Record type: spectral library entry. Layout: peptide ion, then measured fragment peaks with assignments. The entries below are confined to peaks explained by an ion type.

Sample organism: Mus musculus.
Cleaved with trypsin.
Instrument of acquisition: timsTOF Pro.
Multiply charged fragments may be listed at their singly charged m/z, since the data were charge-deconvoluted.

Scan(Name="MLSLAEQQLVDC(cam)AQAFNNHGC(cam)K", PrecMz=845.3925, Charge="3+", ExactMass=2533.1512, msms=[
    (217.136, 0.11, "a2"),
    (245.130, 0.09, "b2"),
    (314.151, 0.13, "b3-H2O"),
    (332.161, 0.20, "b3"),
    (364.162, 0.12, "y3"),
    (516.284, 0.16, "b5"),
    (729.308, 0.30, "y6"),
    (839.381, 0.60, "precursor-H2O+++"),
    (876.380, 0.33, "y7"),
    (947.415, 0.39, "y8"),
    (1058.454, 0.11, "y9-NH3"),
    (1075.474, 0.11, "y9"),
    (1102.005, 0.18, "y19++"),
    (1306.541, 0.14, "y11"),
    (1421.566, 0.19, "y12"),
    (1422.571, 0.24, "y12 isotope"),
    (1633.718, 0.34, "y14"),
    (1744.764, 0.29, "y15-NH3"),
    (1761.774, 0.20, "y15"),
    (1872.817, 0.33, "y16-NH3"),
    (1889.844, 0.34, "y16"),
    (2018.881, 0.45, "y17"),
    (2072.902, 0.12, "y18-NH3"),
    (2089.918, 0.88, "y18"),
    (2273.010, 0.14, "y20-NH3"),
    (2290.036, 1.00, "y20")
])
Reliability: confident